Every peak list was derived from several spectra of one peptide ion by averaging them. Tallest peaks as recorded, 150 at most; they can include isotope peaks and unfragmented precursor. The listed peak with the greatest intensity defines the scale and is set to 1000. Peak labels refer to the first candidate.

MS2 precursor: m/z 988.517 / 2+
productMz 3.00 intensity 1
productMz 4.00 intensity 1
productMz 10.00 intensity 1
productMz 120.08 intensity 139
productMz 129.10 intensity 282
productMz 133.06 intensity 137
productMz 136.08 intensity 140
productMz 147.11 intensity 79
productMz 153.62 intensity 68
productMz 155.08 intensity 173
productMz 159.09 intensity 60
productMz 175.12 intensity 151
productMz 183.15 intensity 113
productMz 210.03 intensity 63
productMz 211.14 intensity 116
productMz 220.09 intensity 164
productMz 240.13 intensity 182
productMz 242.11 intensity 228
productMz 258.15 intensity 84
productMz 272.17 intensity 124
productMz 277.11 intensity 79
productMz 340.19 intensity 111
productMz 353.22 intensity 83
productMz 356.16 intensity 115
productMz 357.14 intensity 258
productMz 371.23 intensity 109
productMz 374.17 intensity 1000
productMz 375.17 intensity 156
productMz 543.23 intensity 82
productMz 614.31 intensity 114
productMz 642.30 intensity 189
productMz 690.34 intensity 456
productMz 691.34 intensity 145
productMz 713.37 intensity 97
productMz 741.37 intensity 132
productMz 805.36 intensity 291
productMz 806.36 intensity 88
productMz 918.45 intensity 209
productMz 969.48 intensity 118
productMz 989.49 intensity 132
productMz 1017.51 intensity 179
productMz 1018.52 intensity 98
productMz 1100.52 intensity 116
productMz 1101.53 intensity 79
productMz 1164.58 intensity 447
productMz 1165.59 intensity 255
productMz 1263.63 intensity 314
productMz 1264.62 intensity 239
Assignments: 175.12 is y1 | 690.34 is y5 | 805.36 is y6 | 918.45 is y7 | 1017.51 is y8 | 1164.58 is y9 | 258.15 is b2 | 371.23 is b3 | 240.13 is b2-H2O | 353.22 is b3-H2O | 120.08 is F immonium | 691.34 is y5 13C | 806.36 is y6 13C | 1018.52 is y8 13C | 1165.59 is y9 13C
Best match: EKLDNLVFVIN[Deamidated]C[Carbamidomethyl]NLQR
Probability correct: 98%
Source protein: Pyruvate dehydrogenase E1 component (aceE, P0AFG8)
Protein positions: 249-264
Taxon: Escherichia coli

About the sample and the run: Taxon: Escherichia coli. Fragmentation mode: HCD.